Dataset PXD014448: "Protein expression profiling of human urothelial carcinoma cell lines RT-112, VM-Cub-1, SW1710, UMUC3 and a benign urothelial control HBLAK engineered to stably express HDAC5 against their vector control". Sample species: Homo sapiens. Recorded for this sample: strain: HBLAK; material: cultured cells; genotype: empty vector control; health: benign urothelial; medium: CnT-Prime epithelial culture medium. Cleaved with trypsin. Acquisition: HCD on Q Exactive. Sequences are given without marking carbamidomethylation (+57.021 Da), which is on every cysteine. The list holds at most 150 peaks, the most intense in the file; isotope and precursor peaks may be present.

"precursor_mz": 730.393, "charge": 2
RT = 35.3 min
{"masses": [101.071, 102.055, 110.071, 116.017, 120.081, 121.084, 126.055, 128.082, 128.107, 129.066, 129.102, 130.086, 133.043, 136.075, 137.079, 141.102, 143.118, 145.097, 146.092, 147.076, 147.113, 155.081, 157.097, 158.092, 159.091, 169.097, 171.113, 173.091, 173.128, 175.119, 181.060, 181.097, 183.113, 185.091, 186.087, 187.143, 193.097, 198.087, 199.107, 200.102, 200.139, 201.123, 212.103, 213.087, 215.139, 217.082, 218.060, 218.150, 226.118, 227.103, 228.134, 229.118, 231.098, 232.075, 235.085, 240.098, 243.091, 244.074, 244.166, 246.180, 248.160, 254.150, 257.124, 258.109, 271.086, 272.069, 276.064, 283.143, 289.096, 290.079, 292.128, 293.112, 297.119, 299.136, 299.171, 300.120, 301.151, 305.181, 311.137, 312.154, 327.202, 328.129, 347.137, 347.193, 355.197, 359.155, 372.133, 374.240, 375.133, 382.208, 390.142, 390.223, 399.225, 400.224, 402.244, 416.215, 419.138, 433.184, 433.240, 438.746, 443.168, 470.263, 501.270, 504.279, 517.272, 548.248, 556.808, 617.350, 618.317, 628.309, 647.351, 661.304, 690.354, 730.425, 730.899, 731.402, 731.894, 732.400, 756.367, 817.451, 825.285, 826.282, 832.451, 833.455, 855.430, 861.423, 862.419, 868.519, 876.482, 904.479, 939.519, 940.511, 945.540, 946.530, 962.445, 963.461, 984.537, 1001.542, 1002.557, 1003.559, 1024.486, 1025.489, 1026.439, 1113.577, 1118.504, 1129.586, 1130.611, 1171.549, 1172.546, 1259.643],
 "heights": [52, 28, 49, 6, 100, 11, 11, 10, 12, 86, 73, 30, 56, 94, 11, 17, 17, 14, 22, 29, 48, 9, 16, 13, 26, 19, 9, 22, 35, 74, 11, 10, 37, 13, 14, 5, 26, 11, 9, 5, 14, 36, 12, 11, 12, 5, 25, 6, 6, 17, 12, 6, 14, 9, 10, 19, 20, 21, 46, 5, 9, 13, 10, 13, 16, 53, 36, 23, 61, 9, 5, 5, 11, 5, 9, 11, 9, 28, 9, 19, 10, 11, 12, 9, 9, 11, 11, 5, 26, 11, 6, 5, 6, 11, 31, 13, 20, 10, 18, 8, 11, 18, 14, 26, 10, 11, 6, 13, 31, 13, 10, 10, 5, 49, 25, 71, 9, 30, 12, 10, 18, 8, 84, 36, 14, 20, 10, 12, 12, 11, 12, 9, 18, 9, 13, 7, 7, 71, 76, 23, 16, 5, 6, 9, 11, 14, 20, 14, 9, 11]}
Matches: {"VTEQGITLTDVQR": 0.99}
Calculated mass: 1458.7678 Da; Explained intensity: 22%; From protein: Tensin-4 (TNS4, Q8IZW8)
Annotated peaks: 175.119 y1, 402.244 y3, 517.272 y4, 618.317 y5, 832.451 y7, 945.540 y8, 1002.557 y9, 1130.611 y10, 1259.643 y11, 201.123 b2, 158.092 y1-NH3, 984.537 y9-H2O, 1113.577 y10-NH3, 556.808 y10-H2O 2+, 183.113 b2-H2O, 312.154 b3-H2O, 173.128 a2, 299.171 internal QGI, 359.155 internal TEQ, 101.071 imm Q, 102.055 imm E, 833.455 y7 13C, 1003.559 y9 13C
Probably mixed in: QCFYEDIAQGTK [z=2] - 147.113 y1, 248.160 y2, 289.096 b2, 305.181 y3, 433.240 y4, 504.279 y5, 1024.486 y9